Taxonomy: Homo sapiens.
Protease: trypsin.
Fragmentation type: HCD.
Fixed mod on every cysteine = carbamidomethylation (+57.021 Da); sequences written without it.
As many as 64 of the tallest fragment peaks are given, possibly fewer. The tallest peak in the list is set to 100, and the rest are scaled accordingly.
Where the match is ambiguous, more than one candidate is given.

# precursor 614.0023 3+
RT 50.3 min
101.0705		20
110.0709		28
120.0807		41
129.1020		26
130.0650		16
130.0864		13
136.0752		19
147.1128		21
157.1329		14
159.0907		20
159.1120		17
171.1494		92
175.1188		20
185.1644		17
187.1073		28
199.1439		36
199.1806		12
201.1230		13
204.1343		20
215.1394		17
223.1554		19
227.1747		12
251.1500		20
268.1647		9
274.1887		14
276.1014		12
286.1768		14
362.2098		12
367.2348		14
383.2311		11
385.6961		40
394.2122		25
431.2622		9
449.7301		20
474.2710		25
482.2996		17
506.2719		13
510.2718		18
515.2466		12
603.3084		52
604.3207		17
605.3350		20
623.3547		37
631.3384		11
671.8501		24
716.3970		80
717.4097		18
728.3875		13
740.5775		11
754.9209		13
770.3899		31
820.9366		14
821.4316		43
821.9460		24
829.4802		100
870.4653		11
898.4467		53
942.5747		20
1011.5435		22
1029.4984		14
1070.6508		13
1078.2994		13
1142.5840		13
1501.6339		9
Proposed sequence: HLATSLM[+15.9949]QLLLEAEVR (prob. 99%)
Mods: oxidation on M7
Formula: C80H138N22O25S
Precursor error: -4.0 ppm
Intensity explained: 49%
Bond coverage: 11 of 15
Protein match: Exocyst complex component 6B (EXOC6B, Q9Y2D4)
Neutral mass: 1838.985 Da
Labelled peaks: 101.0705 imm Q, 110.0709 imm H, 175.1188 y1, 199.1806 internal LL-CO, 201.1230 internal SL, 223.1554 a2, 227.1747 internal LL, 251.1500 b2, 268.1647 internal LAT-H2O, 274.1887 y2, 276.1014 internal M[+15.9949]Q, 286.1768 internal LAT, 385.6961 b7++, 449.7301 b8++, 474.2710 y4, 506.2719 b9++, 510.2718 b5, 603.3084 y5, 605.3350 b6-H2O, 623.3547 b6, 716.3970 y6, 770.3899 b7, 829.4802 y7, 898.4467 b8, 942.5747 y8, 1011.5435 b9